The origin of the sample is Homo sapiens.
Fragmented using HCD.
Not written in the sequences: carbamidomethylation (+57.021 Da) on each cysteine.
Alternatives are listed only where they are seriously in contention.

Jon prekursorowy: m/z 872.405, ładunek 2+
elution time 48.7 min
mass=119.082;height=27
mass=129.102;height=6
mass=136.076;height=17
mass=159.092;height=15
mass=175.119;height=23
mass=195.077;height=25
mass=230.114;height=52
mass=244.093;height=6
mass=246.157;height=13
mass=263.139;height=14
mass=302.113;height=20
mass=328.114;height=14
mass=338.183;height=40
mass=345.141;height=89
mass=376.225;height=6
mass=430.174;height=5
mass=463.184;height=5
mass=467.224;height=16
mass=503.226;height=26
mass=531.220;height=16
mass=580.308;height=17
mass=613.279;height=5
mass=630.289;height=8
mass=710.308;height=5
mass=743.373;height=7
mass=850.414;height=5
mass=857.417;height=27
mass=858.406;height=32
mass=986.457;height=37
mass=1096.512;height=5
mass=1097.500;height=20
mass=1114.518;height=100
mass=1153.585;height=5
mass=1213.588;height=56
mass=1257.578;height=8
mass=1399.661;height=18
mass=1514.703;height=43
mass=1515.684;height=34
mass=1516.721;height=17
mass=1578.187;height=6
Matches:
  TQDWVQENYLEYR 99%
Calculated mass: 1742.7900 Da | Share of listed intensity explained: 76% | Bond coverage: 11 of 12
Peak identities:
mz,ion
136.076,Imm-Y
159.092,Imm-W
175.119,y1
230.114,b2
244.093,QD internal
302.113,DW internal
328.114,b3-NH3
338.183,y2
345.141,b3
430.174,QDW internal
467.224,y3
503.226,a4
531.220,b4
580.308,y4
630.289,b5
743.373,y5
857.417,y6
986.457,y7
1096.512,y8-H2O
1097.500,y8-NH3
1114.518,y8
1213.588,y9
1399.661,y10
1514.703,y11